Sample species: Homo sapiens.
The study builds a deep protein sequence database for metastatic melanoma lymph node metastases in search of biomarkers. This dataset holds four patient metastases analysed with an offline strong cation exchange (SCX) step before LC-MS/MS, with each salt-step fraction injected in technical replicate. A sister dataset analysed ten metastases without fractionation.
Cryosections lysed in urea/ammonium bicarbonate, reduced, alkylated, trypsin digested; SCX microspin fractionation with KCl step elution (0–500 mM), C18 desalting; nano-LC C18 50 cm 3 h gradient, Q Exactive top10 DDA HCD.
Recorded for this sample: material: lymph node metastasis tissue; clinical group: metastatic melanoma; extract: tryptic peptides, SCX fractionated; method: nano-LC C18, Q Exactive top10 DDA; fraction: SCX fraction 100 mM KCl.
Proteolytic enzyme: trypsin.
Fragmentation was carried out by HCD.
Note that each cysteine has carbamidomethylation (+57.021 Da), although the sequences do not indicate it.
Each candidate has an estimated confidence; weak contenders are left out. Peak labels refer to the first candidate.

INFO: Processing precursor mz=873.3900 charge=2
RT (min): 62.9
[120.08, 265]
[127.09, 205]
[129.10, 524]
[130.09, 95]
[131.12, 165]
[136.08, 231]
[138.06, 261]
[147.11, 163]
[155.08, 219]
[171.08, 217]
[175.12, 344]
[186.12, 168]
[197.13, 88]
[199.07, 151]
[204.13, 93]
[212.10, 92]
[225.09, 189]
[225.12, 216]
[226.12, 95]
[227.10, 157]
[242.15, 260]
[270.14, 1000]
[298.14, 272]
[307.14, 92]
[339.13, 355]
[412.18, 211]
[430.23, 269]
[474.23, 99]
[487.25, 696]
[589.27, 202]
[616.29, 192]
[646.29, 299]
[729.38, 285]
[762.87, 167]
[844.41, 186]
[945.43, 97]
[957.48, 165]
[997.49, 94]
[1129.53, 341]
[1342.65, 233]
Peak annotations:
- 147.11: y1 +K
- 204.13: y2 +G
- 430.23: y4 +PE
- 487.25: y5 +G
- 616.29: y6 +E
- 729.38: y7 +I
- 844.41: y8 +D
- 957.48: y9 +I
- 1129.53: y11 +GD
- 1342.65: y13 +NV
- 129.10: y1-H2O
- 130.09: y1-NH3
- 186.12: y2-H2O
Possible peptides:
1. [Acetyl]-M[Oxidation]DVNVGDIDIEGPEGK (confidence 90%)
Modifications: acetylation on the N-terminus and oxidation on M1; Elemental formula: C72H116N18O30S; Matched intensity: 36%; Bonds covered: 10 of 15; Source protein: Neuroblast differentiation-associated protein AHNAK (AHNAK, Q09666); Protein positions: 1620-1635